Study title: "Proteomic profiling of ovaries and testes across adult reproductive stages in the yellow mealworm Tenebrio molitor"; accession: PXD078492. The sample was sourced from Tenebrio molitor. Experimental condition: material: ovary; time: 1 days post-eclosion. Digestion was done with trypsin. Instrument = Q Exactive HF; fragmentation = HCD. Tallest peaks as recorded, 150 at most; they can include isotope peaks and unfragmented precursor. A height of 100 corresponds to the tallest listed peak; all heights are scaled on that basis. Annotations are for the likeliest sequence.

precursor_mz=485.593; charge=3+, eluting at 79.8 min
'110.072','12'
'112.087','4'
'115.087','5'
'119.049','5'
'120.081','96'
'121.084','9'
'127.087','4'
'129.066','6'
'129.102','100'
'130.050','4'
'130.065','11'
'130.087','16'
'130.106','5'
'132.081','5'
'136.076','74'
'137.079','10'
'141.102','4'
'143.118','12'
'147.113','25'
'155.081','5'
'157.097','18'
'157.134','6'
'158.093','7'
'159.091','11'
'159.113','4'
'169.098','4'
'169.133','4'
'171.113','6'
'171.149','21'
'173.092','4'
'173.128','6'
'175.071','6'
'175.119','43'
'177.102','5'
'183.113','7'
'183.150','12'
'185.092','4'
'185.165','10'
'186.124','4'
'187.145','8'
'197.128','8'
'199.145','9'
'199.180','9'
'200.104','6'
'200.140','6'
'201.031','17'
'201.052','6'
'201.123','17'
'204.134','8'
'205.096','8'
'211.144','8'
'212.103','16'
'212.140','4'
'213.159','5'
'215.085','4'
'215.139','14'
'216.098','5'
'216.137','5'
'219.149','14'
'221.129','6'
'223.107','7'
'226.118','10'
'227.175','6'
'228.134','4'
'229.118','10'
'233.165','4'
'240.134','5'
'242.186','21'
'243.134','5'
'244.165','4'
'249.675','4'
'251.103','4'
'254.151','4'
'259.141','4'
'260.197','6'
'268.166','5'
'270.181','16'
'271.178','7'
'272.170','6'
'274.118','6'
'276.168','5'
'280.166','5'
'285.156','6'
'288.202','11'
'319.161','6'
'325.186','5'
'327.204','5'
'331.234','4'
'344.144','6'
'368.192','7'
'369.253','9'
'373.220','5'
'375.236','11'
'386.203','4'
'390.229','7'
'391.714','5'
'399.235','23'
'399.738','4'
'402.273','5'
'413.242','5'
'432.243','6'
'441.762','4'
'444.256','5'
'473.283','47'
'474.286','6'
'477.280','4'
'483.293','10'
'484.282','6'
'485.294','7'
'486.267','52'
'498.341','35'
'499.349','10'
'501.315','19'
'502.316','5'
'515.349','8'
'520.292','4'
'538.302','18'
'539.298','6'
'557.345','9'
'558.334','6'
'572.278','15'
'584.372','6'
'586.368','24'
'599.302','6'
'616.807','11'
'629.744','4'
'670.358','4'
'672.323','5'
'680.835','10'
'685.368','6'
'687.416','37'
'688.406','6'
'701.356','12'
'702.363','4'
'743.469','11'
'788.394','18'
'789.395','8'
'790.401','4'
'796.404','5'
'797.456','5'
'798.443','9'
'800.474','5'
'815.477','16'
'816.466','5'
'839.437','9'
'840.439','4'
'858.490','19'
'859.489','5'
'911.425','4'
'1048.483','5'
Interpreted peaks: 112.087 -> imm R-NH3, 129.102 -> a1, 136.076 -> imm Y, 137.079 -> imm Y iso1, 157.097 -> b1, 158.093 -> y1-NH3, 175.119 -> y1, 242.186 -> a2, 259.141 -> y2-NH3, 270.181 -> b2, 276.168 -> y2, 327.204 -> internal-LVN, 369.253 -> b3, 375.236 -> y3, 483.293 -> b4, 520.292 -> y4-H2O, 538.302 -> y4, 701.356 -> y5, 702.363 -> y5 iso1, 788.394 -> y6, 789.395 -> y6 iso1, 790.401 -> y6 iso2
Hits:
* [Carbamidomethyl]-VLVNPSSYYVTR 0.90
Mods: carbamidomethylation on the N-terminus
Matched intensity: 25%
Precursor neutral mass: 1453.757 Da